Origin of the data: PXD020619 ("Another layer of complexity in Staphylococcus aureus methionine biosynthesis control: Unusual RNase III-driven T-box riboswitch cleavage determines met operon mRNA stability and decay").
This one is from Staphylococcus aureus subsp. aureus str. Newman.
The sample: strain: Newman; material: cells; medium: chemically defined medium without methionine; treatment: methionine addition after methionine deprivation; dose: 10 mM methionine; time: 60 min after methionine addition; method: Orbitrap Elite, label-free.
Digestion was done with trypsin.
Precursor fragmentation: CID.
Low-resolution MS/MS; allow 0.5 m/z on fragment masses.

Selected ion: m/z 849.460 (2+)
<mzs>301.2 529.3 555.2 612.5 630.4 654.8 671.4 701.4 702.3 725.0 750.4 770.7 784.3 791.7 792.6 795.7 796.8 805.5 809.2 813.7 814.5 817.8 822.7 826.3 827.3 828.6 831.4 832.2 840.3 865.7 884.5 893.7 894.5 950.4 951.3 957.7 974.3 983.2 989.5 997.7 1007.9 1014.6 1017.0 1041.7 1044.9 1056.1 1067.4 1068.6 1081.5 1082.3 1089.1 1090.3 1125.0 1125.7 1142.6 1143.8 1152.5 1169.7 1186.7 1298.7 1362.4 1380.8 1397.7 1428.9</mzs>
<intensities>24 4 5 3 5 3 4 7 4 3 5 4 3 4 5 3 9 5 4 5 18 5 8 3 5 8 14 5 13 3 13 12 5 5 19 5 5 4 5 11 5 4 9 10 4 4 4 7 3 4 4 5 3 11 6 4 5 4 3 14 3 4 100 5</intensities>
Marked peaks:
301.2,y3
529.3,y5
884.5,y8
997.7,y9
1068.6,y10
1125.7,y11
1428.9,y14
630.4,b6
701.4,b7
814.5,b8
1041.7,b10
1169.7,b11
1298.7,b12
1397.7,b13
612.5,b6-H2O
1380.8,b13-NH3
840.3,p-H2O++
Likeliest peptide: [+57.0215]-VIDSTGALNLQEVPGK
Reliability: likely
Observed mass: 1696.905 Da